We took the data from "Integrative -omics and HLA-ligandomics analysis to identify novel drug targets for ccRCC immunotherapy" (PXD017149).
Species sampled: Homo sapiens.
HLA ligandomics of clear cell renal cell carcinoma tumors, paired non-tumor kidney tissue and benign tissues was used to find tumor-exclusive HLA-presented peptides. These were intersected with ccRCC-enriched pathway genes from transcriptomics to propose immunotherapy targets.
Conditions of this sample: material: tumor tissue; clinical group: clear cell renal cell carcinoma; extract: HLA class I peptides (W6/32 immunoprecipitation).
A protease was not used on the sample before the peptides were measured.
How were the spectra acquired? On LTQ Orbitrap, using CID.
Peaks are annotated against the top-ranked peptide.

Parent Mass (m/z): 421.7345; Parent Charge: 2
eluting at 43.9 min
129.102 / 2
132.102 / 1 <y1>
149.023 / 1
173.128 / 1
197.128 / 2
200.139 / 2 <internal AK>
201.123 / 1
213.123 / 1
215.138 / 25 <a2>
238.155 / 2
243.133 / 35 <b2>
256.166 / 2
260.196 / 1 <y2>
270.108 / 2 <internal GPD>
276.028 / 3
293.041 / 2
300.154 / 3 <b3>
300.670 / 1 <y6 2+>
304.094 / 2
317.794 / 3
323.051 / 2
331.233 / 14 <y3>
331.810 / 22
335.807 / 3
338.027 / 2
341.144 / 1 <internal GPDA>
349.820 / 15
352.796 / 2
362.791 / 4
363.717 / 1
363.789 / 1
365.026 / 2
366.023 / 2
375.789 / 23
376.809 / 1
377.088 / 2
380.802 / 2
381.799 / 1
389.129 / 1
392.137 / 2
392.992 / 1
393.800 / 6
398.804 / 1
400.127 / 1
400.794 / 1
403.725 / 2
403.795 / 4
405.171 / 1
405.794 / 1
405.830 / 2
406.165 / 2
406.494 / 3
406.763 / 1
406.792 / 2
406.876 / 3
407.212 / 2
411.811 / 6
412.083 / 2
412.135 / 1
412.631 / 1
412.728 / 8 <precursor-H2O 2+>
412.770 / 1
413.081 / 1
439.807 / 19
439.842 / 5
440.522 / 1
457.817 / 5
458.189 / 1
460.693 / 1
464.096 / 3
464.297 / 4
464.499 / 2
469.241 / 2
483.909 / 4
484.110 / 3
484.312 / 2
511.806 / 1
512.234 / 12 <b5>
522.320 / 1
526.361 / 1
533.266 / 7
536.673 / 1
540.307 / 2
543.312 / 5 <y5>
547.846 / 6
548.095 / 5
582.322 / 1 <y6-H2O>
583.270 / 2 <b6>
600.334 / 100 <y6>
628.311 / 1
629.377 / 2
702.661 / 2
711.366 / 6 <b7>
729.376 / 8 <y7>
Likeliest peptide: IEGPDAKL
Match confidence: firm, 98%
Runners-up: none
Mods: none
Formula: C37H63N9O13
Calculated mass: 841.4545 Da
Precursor mass error: -0.1 ppm
Share of listed intensity explained: 49%
Bond coverage: 6 of 7
Source protein: Neuroblast differentiation-associated protein AHNAK (AHNAK, Q09666)
Protein's organism: Homo sapiens